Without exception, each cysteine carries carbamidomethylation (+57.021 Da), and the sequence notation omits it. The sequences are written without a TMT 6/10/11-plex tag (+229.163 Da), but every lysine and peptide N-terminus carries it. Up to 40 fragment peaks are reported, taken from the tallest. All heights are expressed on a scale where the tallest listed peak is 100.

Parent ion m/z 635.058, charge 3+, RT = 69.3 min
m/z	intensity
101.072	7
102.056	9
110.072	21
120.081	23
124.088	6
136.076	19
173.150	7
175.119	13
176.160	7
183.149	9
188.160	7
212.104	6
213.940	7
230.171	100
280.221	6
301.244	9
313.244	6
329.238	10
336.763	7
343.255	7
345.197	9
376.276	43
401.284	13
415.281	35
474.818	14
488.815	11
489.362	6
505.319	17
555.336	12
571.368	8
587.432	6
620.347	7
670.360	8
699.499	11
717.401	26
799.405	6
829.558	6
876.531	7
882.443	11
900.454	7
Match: KIEFPLPDEK
Chance of being right: 99%
Modifications: only the fixed ones | Formula: C81[13C]12H150N15[15N]3O23 | Calculated monoisotopic mass: 1902.1435 Da | Share of listed intensity explained: 51% | Backbone bonds with an ion: 7 of 9 | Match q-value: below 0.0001 | Protein: 26S proteasome regulatory subunit 4 (Psmc1, P62192) | Taxon: Mus musculus | Residues the ladder does not order: I2-E3, P5-L6
Peak identities:
ion	m/z
y1	376.276
y2	505.319
y3	620.347
y4	717.401
b1	587.432
b3	829.558
b3 2+	415.281
b4 2+	488.815
imm(E)	102.056
imm(F)	120.081
cleaved tag	230.171

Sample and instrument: The sample was obtained from Mus musculus. Sample details: material: skeletal muscle. Proteolysis: trypsin. The peptides were measured on Q Exactive HF.